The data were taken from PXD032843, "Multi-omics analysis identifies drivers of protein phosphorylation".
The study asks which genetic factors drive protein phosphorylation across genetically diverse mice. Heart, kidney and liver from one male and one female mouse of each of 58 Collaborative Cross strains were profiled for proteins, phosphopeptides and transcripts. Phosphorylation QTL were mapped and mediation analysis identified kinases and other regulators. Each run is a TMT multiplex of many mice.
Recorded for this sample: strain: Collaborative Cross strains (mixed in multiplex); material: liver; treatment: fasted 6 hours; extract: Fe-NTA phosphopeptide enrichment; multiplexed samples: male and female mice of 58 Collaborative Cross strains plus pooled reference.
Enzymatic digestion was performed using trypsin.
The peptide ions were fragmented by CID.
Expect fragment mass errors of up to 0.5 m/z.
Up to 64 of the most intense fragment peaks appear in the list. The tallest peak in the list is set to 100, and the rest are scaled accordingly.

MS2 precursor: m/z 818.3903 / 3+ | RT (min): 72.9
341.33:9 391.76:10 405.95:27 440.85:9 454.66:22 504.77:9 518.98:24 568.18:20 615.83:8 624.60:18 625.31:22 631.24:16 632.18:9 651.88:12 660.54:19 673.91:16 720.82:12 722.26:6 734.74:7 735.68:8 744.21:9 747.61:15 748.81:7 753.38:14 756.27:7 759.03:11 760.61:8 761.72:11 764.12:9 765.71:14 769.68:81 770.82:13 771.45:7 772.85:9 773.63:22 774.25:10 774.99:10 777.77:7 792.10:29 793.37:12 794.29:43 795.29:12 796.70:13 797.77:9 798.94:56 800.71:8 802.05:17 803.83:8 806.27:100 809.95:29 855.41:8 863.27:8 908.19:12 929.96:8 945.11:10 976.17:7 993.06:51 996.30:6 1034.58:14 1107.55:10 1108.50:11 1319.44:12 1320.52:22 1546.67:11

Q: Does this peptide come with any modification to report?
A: Yes, this peptide has a TMT 6/10/11-plex tag on the N-terminus and phosphorylation on S3.

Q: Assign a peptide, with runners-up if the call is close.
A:
- [+229.1629]-RPS[+79.9663]EEPEPDYEAIQTLNR: high, 99%

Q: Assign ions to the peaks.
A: b4-H3PO4(2+) = 341.33, b5-H3PO4(2+) = 405.95, b5(2+) or b6-H3PO4(2+) = 454.66, b7-H3PO4(2+) = 518.98, y5 = 631.24, y11(2+) = 660.54, b9(2+) = 673.91, y6 = 744.21, y13(2+) = 773.63, b12-H3PO4(2+) = 806.27, b12(2+) = 855.41, b13-H3PO4(2+) = 863.27, b14(2+) = 976.17, y17(2+) = 1034.58, y9 = 1107.55